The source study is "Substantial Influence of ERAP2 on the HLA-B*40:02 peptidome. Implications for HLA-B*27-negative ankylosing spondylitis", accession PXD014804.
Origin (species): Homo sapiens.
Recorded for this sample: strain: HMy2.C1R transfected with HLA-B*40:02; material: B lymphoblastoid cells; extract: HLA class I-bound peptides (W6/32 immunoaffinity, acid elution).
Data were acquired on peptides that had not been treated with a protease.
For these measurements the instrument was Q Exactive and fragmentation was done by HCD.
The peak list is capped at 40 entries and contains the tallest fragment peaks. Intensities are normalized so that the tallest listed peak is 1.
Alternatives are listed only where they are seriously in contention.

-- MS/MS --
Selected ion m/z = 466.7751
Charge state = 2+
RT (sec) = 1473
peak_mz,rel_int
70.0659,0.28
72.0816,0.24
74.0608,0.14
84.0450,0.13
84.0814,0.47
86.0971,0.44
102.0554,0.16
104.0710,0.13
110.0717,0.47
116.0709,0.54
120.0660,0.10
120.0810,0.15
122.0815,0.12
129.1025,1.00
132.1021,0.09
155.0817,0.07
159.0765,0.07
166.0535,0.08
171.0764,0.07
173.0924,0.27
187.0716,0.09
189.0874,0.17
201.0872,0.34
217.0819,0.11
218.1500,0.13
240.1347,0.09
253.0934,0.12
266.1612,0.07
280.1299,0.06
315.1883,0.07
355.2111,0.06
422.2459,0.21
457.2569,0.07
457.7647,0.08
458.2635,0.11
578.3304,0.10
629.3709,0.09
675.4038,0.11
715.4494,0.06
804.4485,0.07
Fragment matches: [(132.1021, "y1 +L"), (675.4038, "y7"), (804.4485, "y8 +E"), (240.1347, "b2-H2O"), (457.7647, "precursor-H2O^2"), (458.2635, "precursor-NH3^2"), (84.0450, "E-H2O immonium"), (84.0814, "K-NH3 immonium"), (86.0971, "L/I immonium"), (102.0554, "E immonium")]
Top hit: KELASKSGL
ID confidence: medium, 80%
Lower-ranked matches: KELSKAKE (very low, 10%)
The fragments do not clearly separate these candidates.